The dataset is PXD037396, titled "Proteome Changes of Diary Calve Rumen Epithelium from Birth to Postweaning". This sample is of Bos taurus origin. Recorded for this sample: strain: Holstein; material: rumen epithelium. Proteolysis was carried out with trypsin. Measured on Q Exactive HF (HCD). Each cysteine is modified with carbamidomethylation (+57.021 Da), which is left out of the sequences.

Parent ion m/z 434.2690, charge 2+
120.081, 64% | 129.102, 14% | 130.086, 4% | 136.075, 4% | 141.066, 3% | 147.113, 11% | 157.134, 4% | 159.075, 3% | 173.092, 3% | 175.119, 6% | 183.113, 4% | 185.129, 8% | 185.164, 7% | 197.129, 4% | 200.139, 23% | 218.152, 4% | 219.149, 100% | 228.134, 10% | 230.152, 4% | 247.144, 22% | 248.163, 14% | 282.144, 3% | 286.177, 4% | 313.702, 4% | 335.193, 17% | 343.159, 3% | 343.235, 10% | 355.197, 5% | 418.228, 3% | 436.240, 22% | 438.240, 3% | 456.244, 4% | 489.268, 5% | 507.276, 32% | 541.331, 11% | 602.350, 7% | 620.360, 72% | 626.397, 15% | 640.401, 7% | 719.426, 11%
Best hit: NIVPTPVK (0.90)
Modified residues: none
Chemical formula: C40H70N10O11
Calculated mass: 866.5226 Da
Precursor mass error: +1.0 ppm
Share of listed intensity explained: 16%
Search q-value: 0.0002
Source protein: Hydroxymethylglutaryl-CoA lyase, mitochondrial (HMGCL, Q29448)
Location: 49-56
Neutral mass: 866.523 Da
Peak identities:
* 147.113 = y1
* 343.235 = y3
* 541.331 = y5
* 640.401 = y6
* 228.134 = b2
* 129.102 = y1-H2O
* 130.086 = y1-NH3
* 200.139 = a2
Likely interfering peptide: FVIATSTK (2+), giving b2 247.144, y2 248.163, y3 335.193, y4 436.240, y5 507.276, y6 620.360, y7 719.426